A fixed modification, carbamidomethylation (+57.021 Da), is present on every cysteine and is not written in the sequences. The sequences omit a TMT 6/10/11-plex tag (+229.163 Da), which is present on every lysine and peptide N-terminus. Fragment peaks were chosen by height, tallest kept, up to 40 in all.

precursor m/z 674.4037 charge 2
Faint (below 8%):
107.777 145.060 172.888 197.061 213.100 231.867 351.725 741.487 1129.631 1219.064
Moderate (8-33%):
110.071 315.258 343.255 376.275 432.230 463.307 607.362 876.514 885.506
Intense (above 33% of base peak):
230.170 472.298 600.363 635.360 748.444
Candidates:
* IEYIHSK (prob. 0.70)
* IEYLHSK (prob. 0.30)
Labelled peaks (first sequence): immonium H = 110.07; cleaved tag = 230.17; a1 = 315.26; b1 = 343.26; y1 = 376.28; y2 = 463.31; b2 = 472.30; y3 = 600.36; a3 = 607.36; b3 = 635.36; b4 = 748.44; y5 = 876.51; b5 = 885.51

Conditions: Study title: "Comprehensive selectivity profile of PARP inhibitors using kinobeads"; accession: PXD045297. The sample derives from Homo sapiens. The sample: material: lysate mix of HEK293, K-562, HepG2 cells and placenta; method: kinobeads pull-down, TMT labelled. Proteins were cut into peptides with trypsin.